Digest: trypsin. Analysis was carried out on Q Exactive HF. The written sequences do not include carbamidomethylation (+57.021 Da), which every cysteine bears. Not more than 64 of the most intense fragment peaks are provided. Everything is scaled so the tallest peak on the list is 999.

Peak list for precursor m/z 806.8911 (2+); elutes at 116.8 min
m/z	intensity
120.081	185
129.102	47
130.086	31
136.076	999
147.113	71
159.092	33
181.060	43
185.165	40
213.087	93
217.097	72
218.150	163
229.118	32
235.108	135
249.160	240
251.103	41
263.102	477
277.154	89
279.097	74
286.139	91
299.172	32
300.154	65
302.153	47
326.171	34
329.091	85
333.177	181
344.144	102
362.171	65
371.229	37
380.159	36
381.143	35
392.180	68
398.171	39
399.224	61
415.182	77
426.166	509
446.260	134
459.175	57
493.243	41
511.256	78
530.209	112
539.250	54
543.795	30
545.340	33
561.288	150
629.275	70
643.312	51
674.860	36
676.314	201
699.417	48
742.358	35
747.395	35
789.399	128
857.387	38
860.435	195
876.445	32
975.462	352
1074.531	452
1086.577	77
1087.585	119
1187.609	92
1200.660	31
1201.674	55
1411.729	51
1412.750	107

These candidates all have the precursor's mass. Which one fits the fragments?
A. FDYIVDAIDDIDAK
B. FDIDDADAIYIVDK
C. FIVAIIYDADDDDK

It is A, FDYIVDAIDDIDAK. Counting the matched b and y ions gives 14 for A, 2 for B and 1 for C.

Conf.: confident, 99%
Peak assignments: 120.08 F immonium, 129.10 y1-H2O, 130.09 y1-NH3, 136.08 Y immonium, 147.11 y1, 218.15 y2, 229.12 int. ID, 235.11 a2, 249.16 int. YI-CO, 251.10 int. DY-CO, 263.10 b2, 277.15 int. YI, 279.10 int. DY, 286.14 int. VDA, 300.15 int. DAI, 333.18 y3, 344.14 int. IDD, 392.18 int. DYI, 398.17 a3, 399.22 int. IVDA, 415.18 int. DAID, 426.17 b3, 446.26 y4, 459.18 int. DDID, 511.26 a4, 539.25 b4, 561.29 y5, 676.31 y6, 789.40 y7, 860.44 y8, 975.46 y9, 1074.53 y10, 1187.61 y11